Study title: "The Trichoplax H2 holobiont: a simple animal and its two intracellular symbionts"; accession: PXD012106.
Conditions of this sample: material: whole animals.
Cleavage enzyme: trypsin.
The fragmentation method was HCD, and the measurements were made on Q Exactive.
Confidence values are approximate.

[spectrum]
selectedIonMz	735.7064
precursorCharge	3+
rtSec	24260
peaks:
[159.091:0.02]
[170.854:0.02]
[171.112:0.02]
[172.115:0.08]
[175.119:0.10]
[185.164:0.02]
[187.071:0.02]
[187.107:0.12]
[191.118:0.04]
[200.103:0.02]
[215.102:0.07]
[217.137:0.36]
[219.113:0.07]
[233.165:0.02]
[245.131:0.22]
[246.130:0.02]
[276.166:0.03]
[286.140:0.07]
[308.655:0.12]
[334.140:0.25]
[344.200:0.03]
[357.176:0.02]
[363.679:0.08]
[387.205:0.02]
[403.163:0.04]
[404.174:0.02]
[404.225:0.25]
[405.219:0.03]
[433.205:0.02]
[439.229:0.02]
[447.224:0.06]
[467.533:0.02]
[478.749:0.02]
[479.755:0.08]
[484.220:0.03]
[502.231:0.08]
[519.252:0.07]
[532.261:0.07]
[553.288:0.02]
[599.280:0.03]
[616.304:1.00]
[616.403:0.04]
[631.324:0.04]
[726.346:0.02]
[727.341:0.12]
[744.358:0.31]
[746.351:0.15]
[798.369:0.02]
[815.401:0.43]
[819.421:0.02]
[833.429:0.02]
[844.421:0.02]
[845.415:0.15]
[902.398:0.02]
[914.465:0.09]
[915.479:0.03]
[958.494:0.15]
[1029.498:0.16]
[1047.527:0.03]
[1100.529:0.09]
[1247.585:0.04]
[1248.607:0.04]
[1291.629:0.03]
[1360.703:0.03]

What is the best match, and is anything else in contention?
MLVGMVDVIFADVAQPDQTR (99%)

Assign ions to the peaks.
616.304,y5
815.401,y7
217.137,a2
744.358,y6
334.140,internal-FAD
404.225,y3
245.131,b2
1029.498,y9
746.351,b7
845.415,b8
958.494,b9
727.341,y6-NH3
187.107,internal-VD-CO
308.655,y5++
175.119,y1
914.465,y8
1100.529,y10
502.231,y4-NH3
363.679,y6-H2O++
215.102,internal-VD
286.140,internal-ADV
519.252,y4
219.113,internal-FA
532.261,b5
447.224,internal-IFAD
1247.585,y11
403.163,internal-GMVD
191.118,internal-FA-CO
631.324,b6
1291.629,b12
344.200,b3
599.280,y5-NH3
276.166,y2
1360.703,y12
200.103,internal-AQ
433.205,internal-FADV
726.346,y6-H2O
798.369,y7-NH3
171.112,internal-VA
387.205,y3-NH3
357.176,internal-ADVA
187.071,internal-AD

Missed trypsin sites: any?
No site was missed.

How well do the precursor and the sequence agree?
The calculated m/z comes out at 735.7063, for an error of +0.2 ppm.

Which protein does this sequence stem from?
rRNA 2'-O-methyltransferase fibrillarin (TRIADDRAFT_64190, B3S5V8, Trichoplax adhaerens), residues 218 to 237.

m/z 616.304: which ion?
The peak at m/z 616.304 comes from y5, that is, the last 5 residues (PDQTR), charge 1+.